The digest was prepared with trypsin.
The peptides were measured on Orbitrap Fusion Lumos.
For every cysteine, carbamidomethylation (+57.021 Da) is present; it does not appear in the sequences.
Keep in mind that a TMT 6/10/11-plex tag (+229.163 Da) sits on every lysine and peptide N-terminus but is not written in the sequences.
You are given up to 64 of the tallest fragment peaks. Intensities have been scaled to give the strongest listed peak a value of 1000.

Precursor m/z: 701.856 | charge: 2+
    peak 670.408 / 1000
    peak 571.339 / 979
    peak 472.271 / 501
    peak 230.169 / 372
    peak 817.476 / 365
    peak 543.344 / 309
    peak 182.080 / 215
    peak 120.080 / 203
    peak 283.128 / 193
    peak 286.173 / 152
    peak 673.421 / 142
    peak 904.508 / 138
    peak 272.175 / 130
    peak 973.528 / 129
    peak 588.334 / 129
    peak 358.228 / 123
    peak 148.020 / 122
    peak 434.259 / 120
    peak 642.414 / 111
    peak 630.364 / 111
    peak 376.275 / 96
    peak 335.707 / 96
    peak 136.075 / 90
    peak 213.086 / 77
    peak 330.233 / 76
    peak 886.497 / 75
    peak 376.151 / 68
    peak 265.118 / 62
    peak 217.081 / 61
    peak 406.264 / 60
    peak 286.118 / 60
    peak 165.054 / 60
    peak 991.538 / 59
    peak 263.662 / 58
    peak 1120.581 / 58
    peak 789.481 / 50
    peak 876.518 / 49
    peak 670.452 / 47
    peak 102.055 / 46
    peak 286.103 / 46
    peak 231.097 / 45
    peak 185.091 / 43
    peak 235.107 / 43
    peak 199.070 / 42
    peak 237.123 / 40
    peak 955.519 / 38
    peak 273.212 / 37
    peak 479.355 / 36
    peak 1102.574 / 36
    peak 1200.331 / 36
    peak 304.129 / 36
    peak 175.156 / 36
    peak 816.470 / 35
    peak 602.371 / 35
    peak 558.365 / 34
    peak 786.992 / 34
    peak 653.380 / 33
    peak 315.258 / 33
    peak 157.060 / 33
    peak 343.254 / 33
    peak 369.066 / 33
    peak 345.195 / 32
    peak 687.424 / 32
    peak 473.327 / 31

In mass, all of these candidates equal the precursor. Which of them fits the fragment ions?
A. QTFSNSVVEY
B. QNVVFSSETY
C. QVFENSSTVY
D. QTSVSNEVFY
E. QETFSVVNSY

Answer: B

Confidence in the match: almost certain, 99%
Peak identities: y1 (182.080); y2 (283.128); b1 (358.228); b2 (472.271); b3 (571.339); b4 (670.408); b5 (817.476); b6 (904.508); b7 (991.538); b8 (1120.581); y2-H2O (265.118); b4-NH3 (653.380); b6-H2O (886.497); b7-H2O (973.528); b8-H2O (1102.574); a1 (330.233); a3 (543.344); a4 (642.414); a5 (789.481); a6 (876.518); internal SE-H2O (199.070); internal ET-H2O (213.086); internal SE (217.081); internal ET (231.097); internal FS (235.107); immonium E (102.055); immonium F (120.080); immonium Y (136.075); intact tag (230.169)